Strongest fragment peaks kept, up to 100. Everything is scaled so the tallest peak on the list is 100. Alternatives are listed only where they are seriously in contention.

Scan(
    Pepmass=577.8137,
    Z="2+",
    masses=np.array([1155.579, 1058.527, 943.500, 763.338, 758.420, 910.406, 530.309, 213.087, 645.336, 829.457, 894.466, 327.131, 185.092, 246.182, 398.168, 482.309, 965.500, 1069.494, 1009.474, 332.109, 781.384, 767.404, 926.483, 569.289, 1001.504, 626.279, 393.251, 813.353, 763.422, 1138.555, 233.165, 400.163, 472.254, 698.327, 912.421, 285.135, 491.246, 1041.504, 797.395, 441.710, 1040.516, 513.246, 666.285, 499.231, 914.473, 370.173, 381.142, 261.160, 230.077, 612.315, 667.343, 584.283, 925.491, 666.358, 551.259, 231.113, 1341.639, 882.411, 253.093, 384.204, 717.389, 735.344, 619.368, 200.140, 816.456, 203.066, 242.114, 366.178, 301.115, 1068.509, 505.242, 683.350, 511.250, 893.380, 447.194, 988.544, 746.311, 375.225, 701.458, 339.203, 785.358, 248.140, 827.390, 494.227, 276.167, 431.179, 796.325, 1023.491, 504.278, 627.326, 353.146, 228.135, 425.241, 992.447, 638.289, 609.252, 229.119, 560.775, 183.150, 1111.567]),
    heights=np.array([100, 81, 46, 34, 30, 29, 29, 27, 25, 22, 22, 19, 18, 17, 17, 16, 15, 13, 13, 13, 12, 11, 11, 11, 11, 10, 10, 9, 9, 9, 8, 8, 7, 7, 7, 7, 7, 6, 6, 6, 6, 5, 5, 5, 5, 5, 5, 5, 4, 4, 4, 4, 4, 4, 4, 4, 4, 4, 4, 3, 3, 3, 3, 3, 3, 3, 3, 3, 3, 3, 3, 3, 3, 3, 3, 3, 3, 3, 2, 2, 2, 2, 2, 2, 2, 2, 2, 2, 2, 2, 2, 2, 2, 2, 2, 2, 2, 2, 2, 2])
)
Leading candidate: FLINYSLER (very likely, 90%)
Precursor error: -0.3 ppm; Share of listed intensity explained: 6%; Bonds covered: 4 of 8; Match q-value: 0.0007; Precursor neutral mass: 1153.613 Da
Ion assignments: 233.165 a2 | 261.160 b2 | 504.278 y4 | 667.343 y5 | 781.384 y6 | 894.466 y7

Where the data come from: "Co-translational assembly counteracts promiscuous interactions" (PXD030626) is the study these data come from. The sample material stems from Saccharomyces cerevisiae. Sample conditions: material: affinity pull-down eluate. Peptides were produced with trypsin as the protease. Mass spectrometer used: Orbitrap Fusion Lumos. Note that fragments of known charge are reported as if singly charged.